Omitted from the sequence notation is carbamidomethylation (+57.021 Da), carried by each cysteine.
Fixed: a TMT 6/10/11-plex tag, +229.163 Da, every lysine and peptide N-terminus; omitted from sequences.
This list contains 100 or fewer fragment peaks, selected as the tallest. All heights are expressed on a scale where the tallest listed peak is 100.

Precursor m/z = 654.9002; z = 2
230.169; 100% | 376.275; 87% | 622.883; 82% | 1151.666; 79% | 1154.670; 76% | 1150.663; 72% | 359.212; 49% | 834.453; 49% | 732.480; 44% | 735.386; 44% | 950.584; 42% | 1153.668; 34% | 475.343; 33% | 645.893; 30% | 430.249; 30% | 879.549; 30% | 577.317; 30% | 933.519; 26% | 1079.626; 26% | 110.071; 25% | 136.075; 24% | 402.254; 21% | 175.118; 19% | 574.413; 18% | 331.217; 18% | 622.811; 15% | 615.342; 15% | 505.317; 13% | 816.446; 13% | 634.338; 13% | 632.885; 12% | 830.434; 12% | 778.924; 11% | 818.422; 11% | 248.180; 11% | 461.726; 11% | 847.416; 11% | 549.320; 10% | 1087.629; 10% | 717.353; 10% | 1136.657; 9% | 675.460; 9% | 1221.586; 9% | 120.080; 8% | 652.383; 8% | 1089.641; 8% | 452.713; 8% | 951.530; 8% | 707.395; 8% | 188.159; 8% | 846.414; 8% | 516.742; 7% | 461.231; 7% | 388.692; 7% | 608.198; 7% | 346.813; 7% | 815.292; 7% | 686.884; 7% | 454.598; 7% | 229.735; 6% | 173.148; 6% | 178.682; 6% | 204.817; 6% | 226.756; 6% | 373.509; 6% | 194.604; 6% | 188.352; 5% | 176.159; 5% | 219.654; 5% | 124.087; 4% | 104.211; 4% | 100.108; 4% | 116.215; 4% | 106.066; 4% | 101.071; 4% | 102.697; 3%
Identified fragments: 230.169 whole tag | 376.275 y1 | 359.212 b1 | 834.453 b6 | 732.480 y5 | 735.386 b5 | 950.584 y7 | 475.343 y2 | 645.893 precursor-H2O^2+ | 430.249 b2 | 879.549 y6 | 577.317 b3 | 933.519 b7 | 402.254 a2 | 574.413 y3 | 331.217 a1 | 816.446 b6-H2O | 634.338 b4 | 549.320 a3 | 675.460 y4 | 120.080 immonium F | 707.395 a5
Rank 1: EAFGTVVK
Confidence: secure
Molecular formula: C55[13C]8H103N11[15N]2O16
Mass error: +0.3 ppm
Explained intensity: 48%
Backbone bonds with an ion: 7 of 7
Protein: glucuronosyltransferase (UGT3A2, A0ABI7Y1P7)
Location: 103-110
Species: Felis catus
Neutral mass: 1307.786 Da
Residues the ladder does not order: none

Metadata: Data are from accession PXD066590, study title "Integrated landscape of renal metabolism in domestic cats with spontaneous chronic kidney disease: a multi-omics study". The material is from Felis catus. The protease used was trypsin. Which instrument? Orbitrap Fusion Lumos.